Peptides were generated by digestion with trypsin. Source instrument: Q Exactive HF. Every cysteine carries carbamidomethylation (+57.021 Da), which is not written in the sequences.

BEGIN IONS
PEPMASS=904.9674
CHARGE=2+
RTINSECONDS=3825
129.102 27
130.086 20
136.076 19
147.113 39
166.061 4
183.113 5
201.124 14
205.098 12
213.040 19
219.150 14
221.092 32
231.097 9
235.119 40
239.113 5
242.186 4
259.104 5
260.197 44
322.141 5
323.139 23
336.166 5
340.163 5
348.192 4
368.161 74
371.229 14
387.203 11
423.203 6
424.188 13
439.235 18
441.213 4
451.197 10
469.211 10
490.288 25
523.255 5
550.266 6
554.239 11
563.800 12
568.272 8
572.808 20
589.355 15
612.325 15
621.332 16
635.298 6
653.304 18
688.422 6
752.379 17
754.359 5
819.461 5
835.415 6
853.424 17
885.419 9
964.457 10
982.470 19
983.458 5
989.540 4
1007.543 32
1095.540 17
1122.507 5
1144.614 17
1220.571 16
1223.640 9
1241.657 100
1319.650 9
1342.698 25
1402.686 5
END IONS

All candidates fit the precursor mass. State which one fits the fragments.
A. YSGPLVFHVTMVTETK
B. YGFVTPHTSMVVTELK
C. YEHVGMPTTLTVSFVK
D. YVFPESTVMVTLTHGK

Result: B, YGFVTPHTSMVVTELK. Matched fragment ions of the b and y series: 1 for A, 17 for B, 1 for C and 1 for D.

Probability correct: 99%
Matched peaks:
147.113 y1
260.197 y2
490.288 y4
589.355 y5
688.422 y6
819.461 y7
1007.543 y9
1144.614 y10
572.808 y10²⁺
1241.657 y11
621.332 y11²⁺
1342.698 y12
221.092 b2
368.161 b3
568.272 b5
1220.571 b11
1319.650 b12
129.102 y1-H2O
130.086 y1-NH3
242.186 y2-H2O
371.229 y3-H2O
989.540 y9-H2O
563.800 y10-H2O²⁺
1223.640 y11-H2O
612.325 y11-H2O²⁺
550.266 b5-H2O
885.419 b8-H2O
1402.686 b13-H2O
340.163 a3
183.113 VT-H2O internal
201.124 VT internal
205.098 GF internal
231.097 TE internal
235.119 PH internal
239.113 HT internal
336.166 TPH internal
348.192 FVT internal
554.239 PHTSM internal
653.304 PHTSMV internal
136.076 imm(Y)